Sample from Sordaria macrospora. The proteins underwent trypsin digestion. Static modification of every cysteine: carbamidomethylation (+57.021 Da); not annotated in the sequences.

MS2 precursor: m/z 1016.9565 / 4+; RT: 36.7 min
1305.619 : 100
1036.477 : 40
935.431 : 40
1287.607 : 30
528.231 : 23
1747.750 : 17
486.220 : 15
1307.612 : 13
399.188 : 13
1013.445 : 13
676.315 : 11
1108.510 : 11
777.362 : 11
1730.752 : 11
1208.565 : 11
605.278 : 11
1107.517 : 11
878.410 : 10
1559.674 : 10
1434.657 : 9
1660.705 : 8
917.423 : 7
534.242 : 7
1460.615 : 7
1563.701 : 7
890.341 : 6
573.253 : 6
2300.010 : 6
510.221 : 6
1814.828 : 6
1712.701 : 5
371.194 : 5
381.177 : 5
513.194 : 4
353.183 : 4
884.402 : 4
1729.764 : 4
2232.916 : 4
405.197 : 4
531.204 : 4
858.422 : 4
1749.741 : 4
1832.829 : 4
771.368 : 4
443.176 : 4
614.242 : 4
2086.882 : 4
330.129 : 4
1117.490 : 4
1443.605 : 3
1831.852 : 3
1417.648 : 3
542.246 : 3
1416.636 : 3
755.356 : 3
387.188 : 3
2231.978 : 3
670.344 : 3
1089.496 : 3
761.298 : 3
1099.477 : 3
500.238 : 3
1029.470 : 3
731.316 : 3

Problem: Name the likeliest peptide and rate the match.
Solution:
  ESANETEEKPSEEVTSPTSAEPTAEEPTATGTTAAEEEK [very strong]

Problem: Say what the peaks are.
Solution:
405.197: y3
534.242: y4
605.278: y5
676.315: y6
777.362: y7
878.410: y8
935.431: y9
1036.477: y10
1107.517: y11
1208.565: y12
1305.619: y13
1434.657: y14
1563.701: y15
1832.829: y18
531.204: b5
761.298: b7
890.341: b8
1460.615: b13
1559.674: b14
1660.705: b15
1747.750: b16
1730.752: b34++
387.188: y3-H2O
917.423: y9-H2O
1089.496: y11-H2O
1287.607: y13-H2O
1416.636: y14-H2O
1814.828: y18-H2O
513.194: b5-H2O
614.242: b6-H2O
2086.882: b20-NH3
330.129: int(AEE)
371.194: int(PTAT)
399.188: int(AEPT)
443.176: int(PSEE)
486.220: int(PTSAE)
528.231: int(PTAEE)
542.246: int(PSEEV)
1417.648: y14-H2O 13C

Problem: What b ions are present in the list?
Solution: b5, b7, b8, b13, b14, b15, b16 and b34.

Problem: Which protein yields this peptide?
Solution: M protein repeat protein (SMACR_04017, A0A8S8ZKF5), residues 60 to 98.

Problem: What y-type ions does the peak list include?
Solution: y3, y4, y5, y6, y7, y8, y9, y10, y11, y12, y13, y14, y15 and y18.

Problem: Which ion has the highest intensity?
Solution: The peak at m/z 1305.619 is y13: the last 13 residues (PTATGTTAAEEEK), charge 1+.